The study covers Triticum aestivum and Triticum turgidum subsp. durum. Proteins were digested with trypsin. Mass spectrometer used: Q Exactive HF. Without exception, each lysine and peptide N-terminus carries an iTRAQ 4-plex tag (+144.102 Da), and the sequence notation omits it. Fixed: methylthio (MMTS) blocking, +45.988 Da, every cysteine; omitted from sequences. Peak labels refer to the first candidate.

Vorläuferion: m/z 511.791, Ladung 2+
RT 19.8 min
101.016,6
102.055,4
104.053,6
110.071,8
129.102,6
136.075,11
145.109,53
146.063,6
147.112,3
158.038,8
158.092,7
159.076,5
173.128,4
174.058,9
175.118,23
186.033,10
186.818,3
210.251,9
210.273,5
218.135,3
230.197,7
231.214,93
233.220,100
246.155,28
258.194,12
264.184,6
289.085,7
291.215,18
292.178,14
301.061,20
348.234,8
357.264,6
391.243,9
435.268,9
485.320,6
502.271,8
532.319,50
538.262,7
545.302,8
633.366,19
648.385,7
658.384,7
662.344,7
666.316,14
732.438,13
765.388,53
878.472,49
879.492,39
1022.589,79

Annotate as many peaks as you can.
175.118 -> y1 +R, 246.155 -> y2 +A, 538.262 -> y4 +YE, 666.316 -> y5 +Q, 765.388 -> y6 +V, 258.194 -> b1 +I, 357.264 -> b2 +V, 485.320 -> b3 +Q, 648.385 -> b4 +Y, 158.092 -> y1-17, 230.197 -> a1, 102.055 -> immonium E, 136.075 -> immonium Y, 145.109 -> tag ion

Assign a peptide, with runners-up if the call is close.
- IVQYEAR, probability 99%

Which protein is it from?
DNA-directed RNA polymerases II, IV and V subunit 12 (CFC21_007194, A0A9R1DDL6, Triticum aestivum), residues 46 to 52; it is shared, with other genes numbering 3.

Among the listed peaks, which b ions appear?
b1, b2, b3 and b4.